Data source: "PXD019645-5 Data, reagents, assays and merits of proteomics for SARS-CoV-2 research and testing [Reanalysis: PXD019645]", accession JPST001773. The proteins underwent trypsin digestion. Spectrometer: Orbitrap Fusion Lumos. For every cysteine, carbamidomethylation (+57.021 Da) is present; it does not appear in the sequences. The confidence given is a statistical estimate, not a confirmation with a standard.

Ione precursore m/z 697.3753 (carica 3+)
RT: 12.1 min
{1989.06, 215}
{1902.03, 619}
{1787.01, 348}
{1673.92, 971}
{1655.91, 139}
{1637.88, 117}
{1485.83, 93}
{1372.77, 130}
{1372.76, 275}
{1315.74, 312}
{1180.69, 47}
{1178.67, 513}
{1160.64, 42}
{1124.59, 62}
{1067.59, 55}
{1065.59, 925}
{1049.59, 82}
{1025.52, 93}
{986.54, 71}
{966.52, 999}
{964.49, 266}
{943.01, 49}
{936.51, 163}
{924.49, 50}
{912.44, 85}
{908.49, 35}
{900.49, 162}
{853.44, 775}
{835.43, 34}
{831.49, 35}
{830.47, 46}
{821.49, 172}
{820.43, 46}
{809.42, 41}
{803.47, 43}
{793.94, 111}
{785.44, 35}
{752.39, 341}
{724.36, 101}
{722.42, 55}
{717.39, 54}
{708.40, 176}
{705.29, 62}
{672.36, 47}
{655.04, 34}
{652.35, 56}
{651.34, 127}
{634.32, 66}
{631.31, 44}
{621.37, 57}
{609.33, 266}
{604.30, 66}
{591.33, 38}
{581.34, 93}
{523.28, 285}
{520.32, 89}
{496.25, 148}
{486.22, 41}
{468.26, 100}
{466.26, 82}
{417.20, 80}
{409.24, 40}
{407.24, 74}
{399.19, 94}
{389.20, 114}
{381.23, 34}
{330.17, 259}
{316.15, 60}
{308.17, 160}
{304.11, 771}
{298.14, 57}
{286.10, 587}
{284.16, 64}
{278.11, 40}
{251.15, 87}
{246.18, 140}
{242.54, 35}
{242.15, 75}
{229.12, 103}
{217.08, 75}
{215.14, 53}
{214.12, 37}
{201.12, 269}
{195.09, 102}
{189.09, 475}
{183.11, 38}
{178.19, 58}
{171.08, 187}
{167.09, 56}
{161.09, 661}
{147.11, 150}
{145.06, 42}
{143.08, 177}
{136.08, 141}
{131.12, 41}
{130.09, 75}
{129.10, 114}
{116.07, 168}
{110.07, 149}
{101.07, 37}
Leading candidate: TSDISTLGHLVITTQGGYVK (secure)
Molecular formula: C92H152N24O31
Precursor mass error: -0.7 ppm
Cleavages seen: 19 of 19
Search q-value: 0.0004
Neutral mass: 2089.104 Da
Residues the ladder does not order: none
Matched peaks: 147.11 y1, 246.18 y2, 409.24 y3, 466.26 y4, 523.28 y5, 651.34 y6, 752.39 y7, 853.44 y8, 966.52 y9, 1065.59 y10, 1178.67 y11, 1315.74 y12, 1372.76 y13, 1485.83 y14, 793.94 y15^2, 1673.92 y16, 1787.01 y17, 1902.03 y18, 1989.06 y19, 189.09 b2, 304.11 b3, 417.20 b4, 912.44 b9, 1025.52 b10, 1124.59 b11, 129.10 y1-18, 130.09 y1-17, 634.32 y6-17, 835.43 y8-18, 785.44 y15-17^2, 1655.91 y16-18, 943.01 y18-17^2, 171.08 b2-18, 286.10 b3-18, 399.19 b4-18, 486.22 b5-18, 161.09 a2, 389.20 a4, 167.09 int GH-28, 183.11 int IS-18, 195.09 int GH, 201.12 int IS, 215.14 int TL, 229.12 int DI, 251.15 int HL, 278.11 int GGY, 298.14 int SDI-18, 308.17 int LGH, 316.15 int SDI, 407.24 int GHLV, 101.07 immonium Q, 110.07 immonium H, 136.08 immonium Y